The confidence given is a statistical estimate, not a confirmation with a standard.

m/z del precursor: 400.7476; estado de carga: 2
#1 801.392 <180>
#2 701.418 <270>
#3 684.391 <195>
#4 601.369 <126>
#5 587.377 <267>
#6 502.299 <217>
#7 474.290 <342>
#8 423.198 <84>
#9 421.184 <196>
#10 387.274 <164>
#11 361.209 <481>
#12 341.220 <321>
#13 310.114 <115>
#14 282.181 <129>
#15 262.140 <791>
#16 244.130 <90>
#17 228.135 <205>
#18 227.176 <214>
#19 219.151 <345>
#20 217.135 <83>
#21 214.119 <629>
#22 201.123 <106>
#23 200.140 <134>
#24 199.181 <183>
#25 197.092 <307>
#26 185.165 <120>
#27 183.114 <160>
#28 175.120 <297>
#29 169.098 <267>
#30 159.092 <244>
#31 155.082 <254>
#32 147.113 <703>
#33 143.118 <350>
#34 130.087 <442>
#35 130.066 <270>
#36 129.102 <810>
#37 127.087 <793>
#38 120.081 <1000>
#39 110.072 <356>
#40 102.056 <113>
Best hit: VNLLVDK
Confidence: near certain, 99%
Next best: none close
Molecular formula: C36H65N9O11
Mass error: +0.4 ppm
Matched intensity: 46%
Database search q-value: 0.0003
Protein: Protein phosphatase PrpC (prpC, O34779)
Protein positions: 220-226
Precursor neutral mass: 799.481 Da
Identified fragments: y1-H2O 129.102, y1-NH3 130.087, y1 147.113, b2-NH3 197.092, b2 214.119, y2-H2O 244.130, y2 262.140, internal NLL 341.220, y3 361.209, y4 474.290, y5 587.377, y6-NH3 684.391, y6 701.418

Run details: Sample source (organism): Bacillus subtilis subsp. subtilis str. 168. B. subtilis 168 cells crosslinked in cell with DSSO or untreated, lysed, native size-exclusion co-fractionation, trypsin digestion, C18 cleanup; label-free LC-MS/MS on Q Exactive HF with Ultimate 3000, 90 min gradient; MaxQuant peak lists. Sample details: strain: 168. Digest: trypsin.